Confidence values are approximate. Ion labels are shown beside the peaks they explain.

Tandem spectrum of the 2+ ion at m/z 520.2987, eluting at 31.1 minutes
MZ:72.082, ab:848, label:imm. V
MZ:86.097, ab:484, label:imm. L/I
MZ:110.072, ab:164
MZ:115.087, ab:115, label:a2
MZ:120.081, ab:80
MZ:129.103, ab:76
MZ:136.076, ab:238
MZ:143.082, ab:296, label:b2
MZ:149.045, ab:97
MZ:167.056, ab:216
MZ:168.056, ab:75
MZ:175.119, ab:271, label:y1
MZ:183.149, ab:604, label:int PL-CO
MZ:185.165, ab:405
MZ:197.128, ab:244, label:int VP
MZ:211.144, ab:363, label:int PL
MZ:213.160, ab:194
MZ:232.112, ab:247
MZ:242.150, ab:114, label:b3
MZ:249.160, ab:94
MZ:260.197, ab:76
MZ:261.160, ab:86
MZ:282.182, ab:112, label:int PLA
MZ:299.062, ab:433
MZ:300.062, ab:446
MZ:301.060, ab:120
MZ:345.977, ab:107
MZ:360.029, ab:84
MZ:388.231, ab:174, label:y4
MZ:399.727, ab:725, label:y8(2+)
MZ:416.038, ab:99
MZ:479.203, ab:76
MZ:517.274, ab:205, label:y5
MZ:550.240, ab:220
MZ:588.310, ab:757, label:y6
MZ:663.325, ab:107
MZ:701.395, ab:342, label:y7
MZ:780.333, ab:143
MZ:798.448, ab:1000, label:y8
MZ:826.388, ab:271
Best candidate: AAVPLAEAAAR
P(correct): 99%
Modifications: none | Calculated monoisotopic mass: 1038.5822 Da | Share of listed intensity explained: 62% | Bonds covered: 7 of 10 | From protein: Proline--tRNA ligase (proS, Q0RBM4) | Residues: 366-376 | Precursor neutral mass: 1038.583 Da

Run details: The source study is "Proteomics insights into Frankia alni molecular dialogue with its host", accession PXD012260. Species sampled: Frankia alni ACN14a. Experimental condition: strain: ACN14a. The sample was digested using trypsin. Data acquired on Q Exactive.